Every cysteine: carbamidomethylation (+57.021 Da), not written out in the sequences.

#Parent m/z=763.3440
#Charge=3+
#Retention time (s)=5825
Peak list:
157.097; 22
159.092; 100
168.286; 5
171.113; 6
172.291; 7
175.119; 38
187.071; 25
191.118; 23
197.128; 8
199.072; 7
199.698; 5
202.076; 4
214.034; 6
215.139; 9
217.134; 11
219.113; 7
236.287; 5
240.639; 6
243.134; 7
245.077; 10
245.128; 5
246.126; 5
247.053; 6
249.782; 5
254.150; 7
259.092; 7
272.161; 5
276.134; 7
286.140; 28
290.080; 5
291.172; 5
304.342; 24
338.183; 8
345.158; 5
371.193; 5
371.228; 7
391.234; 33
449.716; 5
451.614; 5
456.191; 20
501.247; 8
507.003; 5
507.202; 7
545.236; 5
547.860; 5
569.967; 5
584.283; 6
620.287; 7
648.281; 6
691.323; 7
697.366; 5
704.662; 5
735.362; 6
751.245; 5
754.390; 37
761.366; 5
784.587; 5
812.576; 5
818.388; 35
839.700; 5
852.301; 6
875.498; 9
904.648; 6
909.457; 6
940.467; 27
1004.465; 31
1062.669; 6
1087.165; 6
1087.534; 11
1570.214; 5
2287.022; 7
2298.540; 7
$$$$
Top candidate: AFQCLAEESTFWGLM(ox)YYR
Certainty: secure
Molecular formula: C105H146N24O30S2
Calculated monoisotopic mass: 2287.0078 Da
Precursor mass error: +1.0 ppm
Explained intensity: 46%
Bonds covered: 11 of 17
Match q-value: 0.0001
Residues the ladder does not order: A1-F2, Q3-C4, E7-F11
Ions assigned: 159.092: immonium W; 175.119: y1; 191.118: a2; 219.113: b2; 338.183: y2; 345.158: internal CLA; 501.247: y3; 507.202: b4; 584.283: y4-64; 620.287: b5; 648.281: y4; 691.323: b6; 697.366: y5-64; 754.390: y6-64; 761.366: y5; 818.388: y6; 940.467: y7-64; 1004.465: y7; 1087.534: y8-64

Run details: The proteins had been digested by trypsin. The experiment used Q Exactive as its mass spectrometer.